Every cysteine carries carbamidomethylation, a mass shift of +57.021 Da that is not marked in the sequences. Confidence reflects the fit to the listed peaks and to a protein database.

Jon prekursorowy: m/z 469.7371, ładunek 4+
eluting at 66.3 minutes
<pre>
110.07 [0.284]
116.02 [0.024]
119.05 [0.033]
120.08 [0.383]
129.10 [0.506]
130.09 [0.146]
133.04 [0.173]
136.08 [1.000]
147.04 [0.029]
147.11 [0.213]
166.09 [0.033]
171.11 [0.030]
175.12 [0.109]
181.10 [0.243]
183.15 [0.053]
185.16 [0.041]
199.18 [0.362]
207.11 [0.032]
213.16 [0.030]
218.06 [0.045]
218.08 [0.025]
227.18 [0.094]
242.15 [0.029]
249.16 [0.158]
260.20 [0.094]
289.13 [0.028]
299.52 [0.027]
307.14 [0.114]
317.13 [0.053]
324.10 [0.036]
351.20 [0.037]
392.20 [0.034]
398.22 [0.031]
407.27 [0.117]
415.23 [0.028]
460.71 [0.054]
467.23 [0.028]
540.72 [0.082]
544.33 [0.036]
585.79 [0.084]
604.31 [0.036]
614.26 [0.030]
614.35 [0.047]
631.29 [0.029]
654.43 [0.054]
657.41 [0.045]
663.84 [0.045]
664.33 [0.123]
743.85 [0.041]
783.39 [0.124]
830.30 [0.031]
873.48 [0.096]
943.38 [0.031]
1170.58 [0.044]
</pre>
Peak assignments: 136.08 immonium Y | 129.10 y_1-H2O | 120.08 immonium F | 199.18 a_2 | 110.07 immonium H | 147.11 y_1 | 133.04 immonium C(cam) | 130.09 y_1-NH3 | 407.27 y_3 | 873.48 y_7 | 260.20 y_2 | 227.18 b_2 | 585.79 y_9++ | 317.13 internal-CGV | 218.06 internal-CG | 663.84 y_11++ | 657.41 y_5 | 1170.58 y_9 | 743.85 y_12++ | 544.33 y_4 | 324.10 internal-YC | 398.22 internal-LHF | 467.23 internal-HTDL
Sequences that fit: {"ILYCGVCHTDLHFLK": "very strong"}
Theoretical neutral mass: 1874.9171 Da
Precursor error: +1.1 ppm
Backbone bonds with an ion: 10 of 14
Protein: Enoyl reductase (ER) domain-containing protein (A0A3Q7IRF9)
Position in protein: 668-682
Observed mass: 1874.919 Da
Stretches of unproven order: G5-V6, C7-H8, T9-D10

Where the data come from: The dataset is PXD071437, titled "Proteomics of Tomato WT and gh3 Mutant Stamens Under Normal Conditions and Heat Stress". Species sampled: Solanum lycopersicum. Recorded for this sample: strain: Micro-Tom; material: stamens from 10 mm floral buds. Proteins were proteolysed with trypsin. The data come from Q Exactive.